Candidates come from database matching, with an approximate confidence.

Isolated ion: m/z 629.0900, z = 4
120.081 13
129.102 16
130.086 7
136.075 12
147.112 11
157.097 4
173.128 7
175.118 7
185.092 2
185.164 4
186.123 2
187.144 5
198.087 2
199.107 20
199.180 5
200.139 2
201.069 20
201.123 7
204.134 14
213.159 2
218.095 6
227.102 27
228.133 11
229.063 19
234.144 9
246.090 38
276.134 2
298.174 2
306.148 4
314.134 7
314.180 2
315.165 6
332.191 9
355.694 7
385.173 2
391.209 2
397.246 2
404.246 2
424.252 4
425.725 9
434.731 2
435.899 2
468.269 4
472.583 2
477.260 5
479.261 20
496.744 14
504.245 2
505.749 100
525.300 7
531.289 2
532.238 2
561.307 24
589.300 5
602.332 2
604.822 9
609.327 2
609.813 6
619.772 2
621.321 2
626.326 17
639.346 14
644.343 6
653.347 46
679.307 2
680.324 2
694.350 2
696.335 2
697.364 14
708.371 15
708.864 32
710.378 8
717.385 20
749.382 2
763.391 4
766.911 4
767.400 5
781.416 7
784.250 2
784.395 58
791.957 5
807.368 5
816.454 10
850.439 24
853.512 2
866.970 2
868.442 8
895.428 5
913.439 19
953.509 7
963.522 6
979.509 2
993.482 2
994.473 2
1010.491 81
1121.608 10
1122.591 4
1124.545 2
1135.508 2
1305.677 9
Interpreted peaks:
129.102 y1-H2O
130.086 y1-NH3
147.112 y1
199.107 b2
234.144 y2
298.174 b3
397.246 b4
404.246 y4
424.252 int. PVVQ
435.899 y13^3
477.260 y9^2
525.300 b5
561.307 y11^2
604.822 y12^2
639.346 b6
644.343 y13-H2O^2
653.347 y13^2
708.371 y14-H2O^2
708.864 y14-NH3^2
710.378 b7
717.385 y7
766.911 y15^2
781.416 b8
816.454 y8
850.439 b9-H2O
866.970 y17^2
868.442 b9
953.509 y9
963.522 b10-H2O
1121.608 y11
1305.677 y13
Assignment: TPVVQNAASIVQPSPAHVGQQGLSK
Est. probability: 0.99
Mass error: -3.5 ppm; Explained intensity: 34%; Bonds covered: 18 of 24; From protein: Transcriptional repressor p66-beta (GATAD2B, Q8WXI9); Protein positions: 200-224; Measured neutral mass: 2512.331 Da; Stretches of unproven order: T1-P2, V11-Q12, P15-A16, G19-Q21, G22-L23

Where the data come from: The material is from Homo sapiens. Experimental condition: run type: fraction series; strain: HEK293; material: cells; dose: 1 mg peptide; fraction: 06. Digestion: trypsin. The spectra were recorded with HCD fragmentation.